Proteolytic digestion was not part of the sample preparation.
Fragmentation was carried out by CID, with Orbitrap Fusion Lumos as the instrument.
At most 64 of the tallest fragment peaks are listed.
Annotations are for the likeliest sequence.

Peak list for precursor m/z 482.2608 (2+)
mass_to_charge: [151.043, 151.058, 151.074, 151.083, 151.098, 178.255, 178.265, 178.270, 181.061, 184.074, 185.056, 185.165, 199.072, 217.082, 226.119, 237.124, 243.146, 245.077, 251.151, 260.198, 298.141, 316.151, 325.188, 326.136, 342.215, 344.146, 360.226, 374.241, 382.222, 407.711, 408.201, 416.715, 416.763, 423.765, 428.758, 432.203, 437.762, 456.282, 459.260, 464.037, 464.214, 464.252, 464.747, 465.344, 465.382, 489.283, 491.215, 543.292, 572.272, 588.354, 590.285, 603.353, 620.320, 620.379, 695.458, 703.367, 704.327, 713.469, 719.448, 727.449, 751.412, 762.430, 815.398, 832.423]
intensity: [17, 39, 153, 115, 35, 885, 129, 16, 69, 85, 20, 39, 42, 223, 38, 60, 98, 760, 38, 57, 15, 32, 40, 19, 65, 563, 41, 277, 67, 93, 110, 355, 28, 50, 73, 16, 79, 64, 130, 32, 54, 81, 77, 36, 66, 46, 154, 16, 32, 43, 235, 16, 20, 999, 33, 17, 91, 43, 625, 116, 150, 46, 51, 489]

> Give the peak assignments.
y2 260.198 | y3 374.241 | y5 620.379 | y6 719.448 | y6²⁺ 360.226 | b2 245.077 | b3 344.146 | b4 491.215 | b5 590.285 | b6 704.327 | b7 832.423 | b7²⁺ 416.715 | y4-NH3 456.282 | y5-NH3 603.353 | b3-H2O 326.136 | b5-H2O 572.272 | b7-NH3 815.398 | b7-H2O²⁺ 407.711 | b7-NH3²⁺ 408.201 | a2 217.082 | a3 316.151 | NK internal 243.146 | VNK internal 342.215 | FVNK internal 489.283

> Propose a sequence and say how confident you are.
1) DEVFVNKL [high, 99%]

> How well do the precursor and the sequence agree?
The error is -0.3 ppm relative to the theoretical m/z of 482.2609.

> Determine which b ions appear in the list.
b2, b3, b4, b5, b6 and b7.

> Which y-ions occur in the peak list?
y2, y3, y5 and y6.

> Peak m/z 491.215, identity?
That's b4 at m/z 491.215, in other words the first 4 residues (DEVF), charge 1+.